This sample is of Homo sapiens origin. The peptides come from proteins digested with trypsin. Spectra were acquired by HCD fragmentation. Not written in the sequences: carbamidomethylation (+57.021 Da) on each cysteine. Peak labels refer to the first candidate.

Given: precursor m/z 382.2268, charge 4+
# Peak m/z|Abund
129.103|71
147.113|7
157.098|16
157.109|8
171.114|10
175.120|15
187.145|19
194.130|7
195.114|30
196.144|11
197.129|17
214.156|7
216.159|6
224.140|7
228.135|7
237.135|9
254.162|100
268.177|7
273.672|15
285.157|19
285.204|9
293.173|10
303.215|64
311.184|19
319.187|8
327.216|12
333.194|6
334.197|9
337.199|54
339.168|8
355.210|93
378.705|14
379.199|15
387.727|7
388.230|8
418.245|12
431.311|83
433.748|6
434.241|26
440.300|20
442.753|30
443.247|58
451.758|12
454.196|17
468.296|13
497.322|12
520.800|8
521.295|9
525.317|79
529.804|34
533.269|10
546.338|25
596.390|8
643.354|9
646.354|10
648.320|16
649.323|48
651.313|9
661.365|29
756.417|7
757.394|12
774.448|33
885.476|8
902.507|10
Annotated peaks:
129.103 → y1-18
147.113 → y1
157.098 → internal-GV
171.114 → internal-LG
216.159 → y3^2+
228.135 → internal-VQ
237.135 → b2-17
254.162 → b2
273.672 → y4^2+
285.157 → internal-GVQ
285.204 → y2-18
303.215 → y2
327.216 → a3
337.199 → b3-18
355.210 → b3
387.727 → y6^2+
431.311 → y3
440.300 → a4
442.753 → y7-18^2+
443.247 → y7-17^2+
451.758 → y7^2+
468.296 → b4
497.322 → a5
520.800 → y9-18^2+
521.295 → y9-17^2+
525.317 → b5
529.804 → y9^2+
546.338 → y4
643.354 → y5-18
661.365 → y5
774.448 → y6
885.476 → y7-17
902.507 → y7
Peptide: RPTLGVQLDDKRK
Match probability: 99%
Bond coverage: 11 of 12; Protein match: THO complex subunit 5 (THOC5, Q13769); Position in protein: 326-338; Protein's organism: Homo sapiens; Neutral mass: 1524.878 Da; Order not fixed by the main ion series: R1-P2